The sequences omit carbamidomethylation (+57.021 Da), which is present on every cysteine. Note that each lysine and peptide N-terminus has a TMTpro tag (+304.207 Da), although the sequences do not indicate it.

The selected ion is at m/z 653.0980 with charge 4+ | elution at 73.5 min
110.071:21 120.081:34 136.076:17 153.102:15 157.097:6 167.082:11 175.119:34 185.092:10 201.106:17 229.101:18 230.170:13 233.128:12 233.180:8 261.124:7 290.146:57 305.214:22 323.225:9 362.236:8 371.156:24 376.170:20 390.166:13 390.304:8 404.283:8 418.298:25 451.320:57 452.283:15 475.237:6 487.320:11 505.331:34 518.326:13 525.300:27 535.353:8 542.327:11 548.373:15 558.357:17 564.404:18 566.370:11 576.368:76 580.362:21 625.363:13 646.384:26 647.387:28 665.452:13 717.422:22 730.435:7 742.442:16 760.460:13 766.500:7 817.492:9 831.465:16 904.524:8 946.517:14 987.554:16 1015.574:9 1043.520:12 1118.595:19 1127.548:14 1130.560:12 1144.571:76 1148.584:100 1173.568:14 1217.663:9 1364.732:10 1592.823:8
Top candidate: ISAPSADAPMFVMGVNHEK [confident, 99%]
Formula: C103[13C]14H187N25[15N]4O33S2 | Explained intensity: 43% | Stretches of unproven order: P4-S5, A6-D7, P9-M10, G14-V15
Fragment matches: 110.071 is imm(H) | 120.081 is imm(F) | 305.214 is whole tag | 371.156 is int(PSAD) | 376.170 is int(PMF) | 390.304 is a1 | 418.298 is b1 | 451.320 is y1 | 475.237 is int(PMFV) | 487.320 is b2-H2O | 505.331 is b2 | 548.373 is a3 | 558.357 is b3-H2O | 576.368 is b3 | 580.362 is y2 | 717.422 is y3 | 742.442 is b5-H2O | 760.460 is b5 | 831.465 is y4 | 946.517 is b7 | 987.554 is y6 | 1118.595 is y7 | 1217.663 is y8 | 1364.732 is y9 | 1592.823 is y11

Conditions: Material from Rattus norvegicus was analysed. Peptides were generated by digestion with trypsin. For these measurements the instrument was Q Exactive HF.